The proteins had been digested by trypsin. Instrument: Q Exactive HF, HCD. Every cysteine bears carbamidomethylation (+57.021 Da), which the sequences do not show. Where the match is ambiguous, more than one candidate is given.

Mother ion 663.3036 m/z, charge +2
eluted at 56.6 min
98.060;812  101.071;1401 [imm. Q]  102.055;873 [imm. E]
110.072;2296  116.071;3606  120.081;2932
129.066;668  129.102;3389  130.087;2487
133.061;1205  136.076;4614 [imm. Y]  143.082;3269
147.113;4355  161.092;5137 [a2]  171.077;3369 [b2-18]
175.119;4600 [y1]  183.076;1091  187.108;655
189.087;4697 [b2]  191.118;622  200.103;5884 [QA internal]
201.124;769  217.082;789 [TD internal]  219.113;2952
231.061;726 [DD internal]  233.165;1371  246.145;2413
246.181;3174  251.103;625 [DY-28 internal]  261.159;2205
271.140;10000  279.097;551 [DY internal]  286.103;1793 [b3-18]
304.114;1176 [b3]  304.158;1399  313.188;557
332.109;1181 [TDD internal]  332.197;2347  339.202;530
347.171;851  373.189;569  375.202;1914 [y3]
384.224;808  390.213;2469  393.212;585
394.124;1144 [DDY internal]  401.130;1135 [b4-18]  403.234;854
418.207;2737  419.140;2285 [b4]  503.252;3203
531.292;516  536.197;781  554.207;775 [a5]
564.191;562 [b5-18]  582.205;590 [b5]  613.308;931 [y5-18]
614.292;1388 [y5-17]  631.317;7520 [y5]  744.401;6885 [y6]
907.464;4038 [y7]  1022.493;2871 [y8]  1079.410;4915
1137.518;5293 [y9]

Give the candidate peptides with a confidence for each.
STDDYLQQAER, probability 99%

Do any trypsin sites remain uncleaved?
None.

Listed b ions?
b2, b3, b4 and b5.